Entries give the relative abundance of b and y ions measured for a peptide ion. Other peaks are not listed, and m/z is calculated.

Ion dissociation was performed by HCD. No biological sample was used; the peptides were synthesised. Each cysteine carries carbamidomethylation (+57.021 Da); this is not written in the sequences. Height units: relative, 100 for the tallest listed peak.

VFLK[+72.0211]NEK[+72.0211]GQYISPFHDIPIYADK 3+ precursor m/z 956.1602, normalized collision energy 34
147.113	16	y1+
247.144	85	b2+
262.140	26	y2+
333.177	31	y3+
360.228	12	b3+
496.240	45	y4+
502.277	1	b7++
536.277	13	y9++
560.344	7	b4+
609.324	5	y5+
609.811	2	y10++
658.338	14	y11++
674.387	1	b5+
701.854	18	y12++
706.377	100	y6+
758.396	6	y13++
803.430	4	b6+
819.461	22	y7+
839.927	7	y14++
898.467	1	b14++
903.957	2	y15++
932.467	15	y16++
934.488	19	y8+
1003.546	2	b7+
1024.510	1	b16++
1032.526	10	y17++
1060.567	1	b8+
1071.547	22	y9+
1097.047	4	y18++
1154.068	10	y19++
1188.626	3	b9+
1218.615	6	y10+
1254.126	6	y20++
1310.668	3	y21++
1315.668	40	y11+
1351.689	4	b10+
1360.684	1	b22++
1402.700	40	y12+
1515.784	14	y13+
1678.848	7	y14+
1863.928	6	y16+

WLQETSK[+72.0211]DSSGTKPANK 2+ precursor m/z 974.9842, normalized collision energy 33
147.113	11	y1+
261.156	20	y2+
300.171	31	b2+
428.229	15	b3+
429.246	100	y4+
557.272	11	b4+
557.341	11	y5+
715.410	21	y7+
825.402	15	y15++
881.945	14	y16++
889.474	46	y9+
1004.501	35	y10+
1204.617	22	y11+
1291.649	38	y12+
1392.697	43	y13+
1521.739	35	y14+

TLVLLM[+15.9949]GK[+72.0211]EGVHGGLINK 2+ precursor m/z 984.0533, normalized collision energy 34
147.113	6	y1+
215.139	100	b2+
261.156	27	y2+
314.207	73	b3+
374.240	8	y3+
427.292	23	b4+
487.324	2	y4+
540.376	6	b5+
544.345	7	y5+
601.367	23	y6+
640.852	2	y12++
687.411	2	b6+
714.369	6	y13++
738.426	34	y7+
770.911	4	y14++
827.453	5	y15++
837.494	2	y8+
894.516	22	y9+
1023.558	15	y10+
1223.674	7	y11+
1280.696	41	y12+
1366.740	3	b12+
1427.731	18	y13+
1540.815	8	y14+
1653.899	3	y15+

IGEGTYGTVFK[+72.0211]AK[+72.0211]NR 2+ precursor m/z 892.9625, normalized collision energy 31
171.113	25	b2+
175.119	44	y1+
289.162	21	y2+
300.155	14	b3+
458.225	5	b5+
489.278	17	y3+
560.315	38	y4+
582.822	1	y9++
621.288	3	b6+
664.354	4	y10++
760.431	32	y5+
779.357	3	b8+
836.420	3	y14++
907.500	68	y6+
1006.568	27	y7+
1107.616	24	y8+
1164.637	100	y9+
1296.647	3	b12+
1327.700	49	y10+
1428.748	4	y11+
1485.770	11	y12+
1496.763	1	b13+
1671.834	5	y14+

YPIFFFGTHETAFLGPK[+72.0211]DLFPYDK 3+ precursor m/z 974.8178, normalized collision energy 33
147.113	18	y1+
261.123	36	b2+
262.140	23	y2+
374.207	13	b3+
425.203	14	y3+
521.276	10	b4+
522.256	100	y4+
597.806	23	y9++
620.295	12	b10++
626.316	6	y10++
669.324	23	y5+
670.819	14	b11++
706.338	9	b12++
782.408	9	y6+
897.435	16	y7+
975.486	14	y16++
1110.541	6	b9+
1194.604	16	y9+
1251.626	43	y10+
1364.710	6	y11+
1411.668	13	b12+

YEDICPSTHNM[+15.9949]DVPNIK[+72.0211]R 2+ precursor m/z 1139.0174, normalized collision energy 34
175.119	40	y1+
293.113	27	b2+
408.140	69	b3+
521.224	11	b4+
699.415	100	y5+
798.483	71	y6+
798.894	18	y13++
913.510	18	y7+
1596.780	24	y13+

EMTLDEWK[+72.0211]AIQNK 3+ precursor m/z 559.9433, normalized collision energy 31
147.113	18	y1+
195.111	1	y3++
251.653	1	y4++
261.090	11	b2+
261.156	38	y2+
287.171	1	y5++
362.138	4	b3+
387.229	21	y6++
389.214	28	y3+
475.222	2	b4+
480.269	11	y7++
502.298	30	y4+
573.336	100	y5+
590.249	1	b5+
645.308	2	b10++
709.370	2	y11++
719.292	3	b6+
773.452	30	y6+
774.890	3	y12++
905.371	1	b7+
959.531	5	y7+
1088.573	1	y8+
1203.600	5	y9+

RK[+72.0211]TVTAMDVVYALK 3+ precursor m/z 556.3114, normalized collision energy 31
147.113	38	y1+
229.640	3	b3++
260.197	24	y2+
279.174	2	b4++
329.698	25	b5++
331.234	36	y3+
346.721	3	y6++
357.224	12	b2+
365.216	9	b6++
430.737	3	b7++
458.272	35	b3+
488.250	6	b8++
494.297	44	y4+
537.784	3	b9++
557.341	71	b4+
593.366	55	y5+
658.388	47	b5+
668.850	3	b11++
692.434	30	y6+
704.369	1	b12++
729.425	100	b6+
807.461	71	y7+
860.466	13	b7+
938.502	32	y8+
975.493	38	b8+
1009.539	15	y9+
1074.561	5	b9+
1110.586	2	y10+
1173.630	2	b10+
1209.655	1	y11+

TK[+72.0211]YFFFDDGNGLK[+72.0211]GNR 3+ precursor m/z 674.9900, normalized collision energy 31
175.119	39	y1+
273.653	5	y4++
289.162	11	y2+
302.171	70	b2+
346.183	100	y3+
358.706	1	y6++
415.728	1	y7++
444.238	1	y8++
453.723	1	b6++
465.234	37	b3+
546.299	79	y4+
612.303	19	b4+
654.283	1	b10++
659.383	22	y5+
682.793	2	b11++
716.405	42	y6+
759.371	14	b5+
830.448	18	y7+
861.400	2	y14++
887.469	10	y8+
906.440	3	b6+
1002.496	10	y9+
1021.467	5	b7+
1117.523	6	y10+
1193.515	1	b9+
1264.592	2	y11+
1364.579	1	b11+